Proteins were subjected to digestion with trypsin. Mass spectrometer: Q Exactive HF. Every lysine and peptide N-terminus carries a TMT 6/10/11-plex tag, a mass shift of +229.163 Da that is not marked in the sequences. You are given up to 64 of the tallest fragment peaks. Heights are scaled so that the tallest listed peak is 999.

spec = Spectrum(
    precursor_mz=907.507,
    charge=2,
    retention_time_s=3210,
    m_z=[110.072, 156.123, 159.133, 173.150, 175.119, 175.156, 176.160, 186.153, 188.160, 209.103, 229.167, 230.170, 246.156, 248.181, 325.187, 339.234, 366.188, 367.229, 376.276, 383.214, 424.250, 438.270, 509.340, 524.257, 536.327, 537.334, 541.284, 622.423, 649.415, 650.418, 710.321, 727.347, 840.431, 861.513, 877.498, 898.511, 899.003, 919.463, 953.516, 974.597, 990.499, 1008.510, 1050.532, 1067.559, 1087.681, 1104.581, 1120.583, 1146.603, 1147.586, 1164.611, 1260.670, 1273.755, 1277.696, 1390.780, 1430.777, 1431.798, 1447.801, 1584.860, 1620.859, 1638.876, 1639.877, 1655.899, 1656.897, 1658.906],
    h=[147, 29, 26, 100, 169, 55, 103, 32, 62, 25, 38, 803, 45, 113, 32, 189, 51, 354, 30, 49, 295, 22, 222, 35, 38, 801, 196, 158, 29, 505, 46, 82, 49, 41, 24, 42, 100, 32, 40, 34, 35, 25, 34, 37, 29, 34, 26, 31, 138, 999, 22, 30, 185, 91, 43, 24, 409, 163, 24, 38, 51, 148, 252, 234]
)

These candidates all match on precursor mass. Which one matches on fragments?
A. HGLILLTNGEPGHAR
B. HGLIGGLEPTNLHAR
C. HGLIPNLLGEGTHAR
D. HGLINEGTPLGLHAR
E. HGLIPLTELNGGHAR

Answer: C
Per candidate, the matched b and y ions number 12 for A, 12 for B, 20 for C, 12 for D and 13 for E.

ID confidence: 0.99
Peak identities: 1164.611 y11, 230.170 whole tag, 537.334 b3, 650.418 b4, 1447.801 y14, 367.229 b1, 424.250 b2, 509.340 a3, 541.284 y5, 339.234 a1, 1277.696 y12, 175.119 y1, 622.423 a4, 110.072 imm(H), 1147.586 y11-NH3, 899.003 precursor-NH3^2, 1390.780 y13, 727.347 y7, 366.188 y3-NH3, 840.431 y8, 383.214 y3, 710.321 y7-NH3, 246.156 y2, 1430.777 y14-NH3, 898.511 precursor-H2O^2, 861.513 b6, 953.516 y9, 1067.559 y10, 524.257 y5-NH3, 1050.532 y10-NH3, 974.597 b7, 325.187 internal-IPN, 1146.603 y11-H2O, 1273.755 b10, 1087.681 b8, 209.103 internal-HA, 1260.670 y12-NH3, 438.270 internal-LIPN